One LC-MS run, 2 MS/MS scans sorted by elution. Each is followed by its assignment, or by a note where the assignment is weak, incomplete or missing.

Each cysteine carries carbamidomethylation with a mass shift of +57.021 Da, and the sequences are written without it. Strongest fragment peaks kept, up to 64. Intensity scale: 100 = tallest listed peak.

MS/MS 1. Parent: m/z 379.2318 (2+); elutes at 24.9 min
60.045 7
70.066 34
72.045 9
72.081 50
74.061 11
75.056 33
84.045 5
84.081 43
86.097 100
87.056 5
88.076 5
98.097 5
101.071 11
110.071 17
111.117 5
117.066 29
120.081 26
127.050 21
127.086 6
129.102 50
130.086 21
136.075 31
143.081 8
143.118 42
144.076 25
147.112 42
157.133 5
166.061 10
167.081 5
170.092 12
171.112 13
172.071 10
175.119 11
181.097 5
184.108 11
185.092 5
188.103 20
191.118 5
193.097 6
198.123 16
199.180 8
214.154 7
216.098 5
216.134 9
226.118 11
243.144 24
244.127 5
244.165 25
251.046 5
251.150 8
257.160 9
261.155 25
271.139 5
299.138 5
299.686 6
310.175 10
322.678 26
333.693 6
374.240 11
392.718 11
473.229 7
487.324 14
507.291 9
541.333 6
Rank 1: LGVNLNK
Conf.: 60%
Assigned peaks:
imm. L/I: 86.097
y1-H2O+: 129.102
imm. V: 72.081
imm. K-NH3: 84.081
a2+: 143.118
y1+: 147.112
y2+: 261.155
y2-H2O+: 243.144
y1-NH3+: 130.086
b2+: 171.112
y3+: 374.240
y2-NH3+: 244.127
internal GVN: 271.139
imm. N: 87.056

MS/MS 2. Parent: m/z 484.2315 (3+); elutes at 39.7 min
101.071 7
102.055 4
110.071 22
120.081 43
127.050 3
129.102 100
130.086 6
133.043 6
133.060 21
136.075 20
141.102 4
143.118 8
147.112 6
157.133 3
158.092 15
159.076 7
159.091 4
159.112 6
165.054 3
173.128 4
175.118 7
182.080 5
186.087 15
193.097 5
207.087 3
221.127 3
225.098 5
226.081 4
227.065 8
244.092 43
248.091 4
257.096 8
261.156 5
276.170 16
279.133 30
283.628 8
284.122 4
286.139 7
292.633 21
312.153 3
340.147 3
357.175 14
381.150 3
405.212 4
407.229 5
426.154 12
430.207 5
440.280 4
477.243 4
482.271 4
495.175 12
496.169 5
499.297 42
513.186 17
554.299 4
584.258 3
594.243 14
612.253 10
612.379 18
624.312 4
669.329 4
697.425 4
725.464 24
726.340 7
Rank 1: CQHSVLGDFKPY
Conf.: 99%
Precursor mass error: +1.1 ppm | Order not fixed by the main ion series: C1-H3, G7-D8
Assigned peaks:
imm. F: 120.081
y2+: 279.133
imm. H: 110.071
imm. Y: 136.075
b4+: 513.186
b5-H2O+: 594.243
b3+: 426.154
b4-H2O+: 495.175
b5+: 612.253
b4++: 257.096
internal LGD: 286.139
y6+: 726.340
imm. Q: 101.071
a1+: 133.043
y3+: 407.229
y1+: 182.080
b4-H2O++: 248.091
y4+: 554.299
a5+: 584.258

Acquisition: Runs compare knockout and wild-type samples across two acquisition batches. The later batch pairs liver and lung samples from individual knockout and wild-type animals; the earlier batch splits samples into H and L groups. Sample details: genotype: wild type; material: liver. Proteolysis was carried out with trypsin. Fragment ions were generated by HCD.